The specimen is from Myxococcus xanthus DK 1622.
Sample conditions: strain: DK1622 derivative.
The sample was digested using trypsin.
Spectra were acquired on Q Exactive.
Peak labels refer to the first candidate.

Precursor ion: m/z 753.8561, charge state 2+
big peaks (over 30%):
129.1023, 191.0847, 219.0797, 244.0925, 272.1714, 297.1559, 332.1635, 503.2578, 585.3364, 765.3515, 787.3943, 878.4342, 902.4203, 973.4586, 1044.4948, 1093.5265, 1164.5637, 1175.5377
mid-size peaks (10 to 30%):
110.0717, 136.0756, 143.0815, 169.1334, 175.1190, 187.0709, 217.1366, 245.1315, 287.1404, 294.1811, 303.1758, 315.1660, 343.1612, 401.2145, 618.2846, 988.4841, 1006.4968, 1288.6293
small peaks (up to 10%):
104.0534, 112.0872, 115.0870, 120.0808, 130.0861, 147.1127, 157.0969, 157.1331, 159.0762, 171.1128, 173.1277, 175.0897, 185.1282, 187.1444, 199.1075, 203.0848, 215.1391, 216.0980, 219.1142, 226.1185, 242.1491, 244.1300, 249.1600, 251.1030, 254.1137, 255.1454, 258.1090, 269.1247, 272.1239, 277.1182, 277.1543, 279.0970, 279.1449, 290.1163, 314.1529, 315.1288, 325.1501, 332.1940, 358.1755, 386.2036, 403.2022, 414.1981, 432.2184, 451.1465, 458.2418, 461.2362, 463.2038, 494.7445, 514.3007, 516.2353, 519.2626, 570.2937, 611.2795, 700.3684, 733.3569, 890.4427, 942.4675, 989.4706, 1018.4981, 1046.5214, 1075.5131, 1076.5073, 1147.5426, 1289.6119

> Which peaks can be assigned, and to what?
Imm-R-NH3 (112.0872); Imm-F (120.0808); a2 (159.0762); y1 (175.1190); b2 (187.0709); a3 (216.0980); b3 (244.0925); int(DGV) (272.1239); y2 (303.1758); a4 (315.1660); b4-H2O (325.1501); b4 (343.1612); a5 (386.2036); b5 (414.1981); y3 (432.2184); y8-H2O(2+) (494.7445); y4 (503.2578); b7-H2O (611.2795); y5 (618.2846); y6 (765.3515); y7 (878.4342); y8-H2O (988.4841); y8-NH3 (989.4706); y8 (1006.4968); b11 (1075.5131); y9-NH3 (1076.5073); y9 (1093.5265); y10-NH3 (1147.5426); y10 (1164.5637)

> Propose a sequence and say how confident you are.
ADGVASQIFDAEQR
Chance of being right: 0.90
Not ruled out: none